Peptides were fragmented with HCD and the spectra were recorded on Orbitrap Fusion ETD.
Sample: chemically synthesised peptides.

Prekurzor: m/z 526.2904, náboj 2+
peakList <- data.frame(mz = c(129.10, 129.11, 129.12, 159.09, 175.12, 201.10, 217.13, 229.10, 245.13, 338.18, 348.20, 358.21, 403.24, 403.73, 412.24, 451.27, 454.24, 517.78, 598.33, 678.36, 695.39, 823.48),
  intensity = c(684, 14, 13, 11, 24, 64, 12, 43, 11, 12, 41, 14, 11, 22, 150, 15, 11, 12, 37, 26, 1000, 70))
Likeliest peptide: (ac)-WKPFLYR
Assignment confidence: 90%
Molecular formula: C54H74N12O10; Theoretical neutral mass: 1050.5651 Da; Error: +1.1 ppm; Explained intensity: 69%; Bonds covered: 6 of 6; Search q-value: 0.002; Residues the ladder does not order: none
Labelled peaks:
mz,ion
175.12,y1 +R
338.18,y2 +Y
451.27,y3 +L
598.33,y4 +F
695.39,y5 +P
348.20,y5++
823.48,y6 +K
412.24,y6++
229.10,b1 +(ac)-W
454.24,b3 +KP
678.36,y5-NH3
403.73,y6-NH3++
201.10,a1
517.78,precursor-NH3++
217.13,internal-PF-CO
245.13,internal-PF
358.21,internal-PFL
129.11,Imm-R
159.09,Imm-W